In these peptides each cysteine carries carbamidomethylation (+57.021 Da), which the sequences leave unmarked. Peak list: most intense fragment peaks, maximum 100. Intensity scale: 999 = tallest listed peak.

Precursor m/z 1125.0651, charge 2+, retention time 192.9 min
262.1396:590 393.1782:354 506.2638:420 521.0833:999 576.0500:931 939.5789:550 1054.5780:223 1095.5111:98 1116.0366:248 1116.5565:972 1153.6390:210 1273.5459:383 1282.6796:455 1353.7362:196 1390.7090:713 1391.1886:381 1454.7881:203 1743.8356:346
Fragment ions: 262.1396 = y2; 393.1782 = y3; 506.2638 = y4; 939.5789 = b8; 1054.5780 = b9; 1116.0366 = precursor-H2O²⁺; 1116.5565 = precursor-NH3²⁺; 1153.6390 = b10; 1282.6796 = b11; 1353.7362 = b12; 1454.7881 = b13; 1743.8356 = b15
Interpretation: RLVQLTLDDVEATCELMDK [near certain, 99%]
Modifications: only the fixed ones
Formula: C94H161N25O34S2
Intensity explained: 58%
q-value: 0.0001
Source protein: DNA topoisomerase 4 subunit B (parE, Q88DB2)
Species: Pseudomonas putida
Precursor neutral mass: 2248.116 Da
Stretches of unproven order: R1-D8, C14-E15, D18-K19

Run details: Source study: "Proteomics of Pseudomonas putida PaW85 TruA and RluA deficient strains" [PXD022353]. Taxonomy: Pseudomonas putida KT2440. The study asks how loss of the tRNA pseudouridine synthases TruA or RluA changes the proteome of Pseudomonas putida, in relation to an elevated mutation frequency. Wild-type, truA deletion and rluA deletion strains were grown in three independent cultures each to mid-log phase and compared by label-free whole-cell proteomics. Sample details: strain: PaW85 (KT2440 isogenic); material: whole cells; genotype: wild type; medium: M9 glucose + casamino acids; time: mid-log phase. Protease: trypsin. Acquisition was done on LTQ Orbitrap XL.